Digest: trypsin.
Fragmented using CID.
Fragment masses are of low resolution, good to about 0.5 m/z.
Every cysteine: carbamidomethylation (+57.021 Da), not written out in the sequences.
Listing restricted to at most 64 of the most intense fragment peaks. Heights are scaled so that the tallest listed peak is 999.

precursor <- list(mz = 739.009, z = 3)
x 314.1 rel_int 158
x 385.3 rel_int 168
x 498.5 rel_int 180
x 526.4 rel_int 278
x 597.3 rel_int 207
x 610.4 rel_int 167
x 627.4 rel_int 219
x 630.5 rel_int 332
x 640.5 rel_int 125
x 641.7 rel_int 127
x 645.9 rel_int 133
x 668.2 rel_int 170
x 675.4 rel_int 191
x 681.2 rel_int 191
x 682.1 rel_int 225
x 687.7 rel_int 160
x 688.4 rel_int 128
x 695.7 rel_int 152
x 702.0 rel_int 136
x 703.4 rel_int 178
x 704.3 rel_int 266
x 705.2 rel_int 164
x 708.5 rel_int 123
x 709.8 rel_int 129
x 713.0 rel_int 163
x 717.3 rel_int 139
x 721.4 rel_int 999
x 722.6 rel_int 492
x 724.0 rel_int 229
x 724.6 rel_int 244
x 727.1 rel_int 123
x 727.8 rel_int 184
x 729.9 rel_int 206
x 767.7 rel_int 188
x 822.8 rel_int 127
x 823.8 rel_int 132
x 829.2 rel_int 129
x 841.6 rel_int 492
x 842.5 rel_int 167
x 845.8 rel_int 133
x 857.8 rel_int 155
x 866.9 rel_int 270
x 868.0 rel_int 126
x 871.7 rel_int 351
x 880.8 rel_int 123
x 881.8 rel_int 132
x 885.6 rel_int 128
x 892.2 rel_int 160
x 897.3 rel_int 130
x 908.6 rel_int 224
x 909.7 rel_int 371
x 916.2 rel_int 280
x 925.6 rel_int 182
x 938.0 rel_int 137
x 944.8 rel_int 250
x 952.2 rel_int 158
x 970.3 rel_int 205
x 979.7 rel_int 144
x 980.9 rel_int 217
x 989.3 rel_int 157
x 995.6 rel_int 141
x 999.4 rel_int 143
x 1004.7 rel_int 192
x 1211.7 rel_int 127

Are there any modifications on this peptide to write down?
Yes. To report: a heavy SILAC label on R18.

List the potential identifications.
FEELYNEASQYVDELAER[+10.0083]
How sure: confident
Lower-ranked matches: none

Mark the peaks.
314.1: y2 +ER[+10.0083]
385.3: y3 +A
498.5: y4 +L
627.4: y5 +E
841.6: y7 +VD
1004.7: y8 +Y
645.9: y11(2+) +ASQ
767.7: y13(2+) +NE
970.3: y16(2+) +ELY
925.6: b7
1211.7: b10 +ASQ
916.2: b15(2+)
610.4: y10(2+) or y5-17
842.5: y7+i